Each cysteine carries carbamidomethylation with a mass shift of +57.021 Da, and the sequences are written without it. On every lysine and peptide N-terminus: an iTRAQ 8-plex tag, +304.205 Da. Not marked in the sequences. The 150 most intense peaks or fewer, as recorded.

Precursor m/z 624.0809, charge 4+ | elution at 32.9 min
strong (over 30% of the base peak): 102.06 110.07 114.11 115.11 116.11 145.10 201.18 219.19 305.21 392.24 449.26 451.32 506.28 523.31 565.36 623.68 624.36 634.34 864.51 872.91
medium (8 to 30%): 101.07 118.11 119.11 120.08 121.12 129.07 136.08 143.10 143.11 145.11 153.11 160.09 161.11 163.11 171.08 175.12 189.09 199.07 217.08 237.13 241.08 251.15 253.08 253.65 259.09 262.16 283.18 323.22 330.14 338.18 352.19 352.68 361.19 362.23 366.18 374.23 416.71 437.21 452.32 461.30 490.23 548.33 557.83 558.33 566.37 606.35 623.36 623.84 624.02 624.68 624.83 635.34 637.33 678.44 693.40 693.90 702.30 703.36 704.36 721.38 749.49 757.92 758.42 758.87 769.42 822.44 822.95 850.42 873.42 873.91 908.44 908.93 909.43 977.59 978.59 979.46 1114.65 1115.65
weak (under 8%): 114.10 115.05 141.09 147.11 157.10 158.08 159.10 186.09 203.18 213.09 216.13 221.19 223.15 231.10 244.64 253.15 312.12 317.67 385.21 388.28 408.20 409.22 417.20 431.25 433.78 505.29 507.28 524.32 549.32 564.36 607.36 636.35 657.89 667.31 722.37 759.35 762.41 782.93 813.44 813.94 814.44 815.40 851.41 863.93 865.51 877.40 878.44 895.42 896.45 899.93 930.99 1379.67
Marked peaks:
y1 +K 451.32
y2 +N 565.36
y2 2+ 283.18
y3 +I 678.44
y4 +A 749.49
y5 +D 864.51
y6 +L 977.59
y7 +H 1114.65
y7 2+ 557.83
y8 2+ +V 607.36
y9 2+ +T 657.89
y10 2+ +A 693.40
y11 2+ +E 757.92
y12 2+ +E 822.44
b1 +S 392.24
b2 +G 449.26
b3 +G 506.28
b4 +Q 634.34
b5 +S 721.38
b6 +E 850.42
b7 +E 979.46
b11 1379.67
b12 2+ +H 758.87
b13 2+ +L 815.40
b14 2+ +D 872.91
b15 2+ +A 908.44
y2-NH3 548.33
y7-NH3 2+ 549.32
y12-H2O 2+ 813.44
y13-NH3 2+ 878.44
b2-H2O 431.25
b5-H2O 703.36
b15-NH3 2+ 899.93
a4 606.35
int. GG 115.05
int. GQ 186.09
int. SE-CO 189.09
int. SE-H2O 199.07
int. SE 217.08
int. HL-CO 223.15
int. EE-CO 231.10
int. VH 237.13
int. EE-H2O 241.08
int. HL 251.15
int. EE 259.09
int. TVH 338.18
int. HLD 366.18
int. ATVH 409.22
int. HLDA 437.21
imm(Q) 101.07
imm(E) 102.06
imm(H) 110.07
intact tag 305.21
reporter ion 114.10
reporter ion 114.11
reporter ion 115.11
reporter ion 116.11
reporter ion 118.11
reporter ion 119.11
reporter ion 121.12
y1 M+1 452.32
b3 M+1 507.28
y7 2+ M+1 558.33
b4 M+1 635.34
b4 M+2 636.35
y10 2+ M+1 693.90
y11 2+ M+1 758.42
y12-H2O 2+ M+1 813.94
y12-H2O 2+ M+2 814.44
y12 2+ M+1 822.95
y5 M+1 865.51
b14 2+ M+1 873.42
b15 2+ M+1 908.93
b15 2+ M+2 909.43
y6 M+1 978.59
y7 M+1 1115.65
Candidate peptides:
#1 SGGQSEEEATVHLDAINK	0.99
Modified residues: only the fixed ones; Formula: C91[13C]14H173N29[15N]2O38; Intensity explained: 63%; Bond coverage: 17 of 17; Organism: Penaeus vannamei; Precursor neutral mass: 2492.294 Da; Termini: one end was not made by the enzyme; Stretches of unproven order: none

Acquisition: The biological source of the sample is Penaeus vannamei. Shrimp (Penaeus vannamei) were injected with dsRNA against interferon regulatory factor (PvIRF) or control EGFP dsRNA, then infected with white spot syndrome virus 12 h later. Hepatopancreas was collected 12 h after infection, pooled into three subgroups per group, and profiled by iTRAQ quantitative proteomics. Recorded for this sample: material: hepatopancreas; treatment: white spot syndrome virus infection; time: 12 h post infection. The digestion used trypsin. The experiment used Q Exactive HF as its mass spectrometer.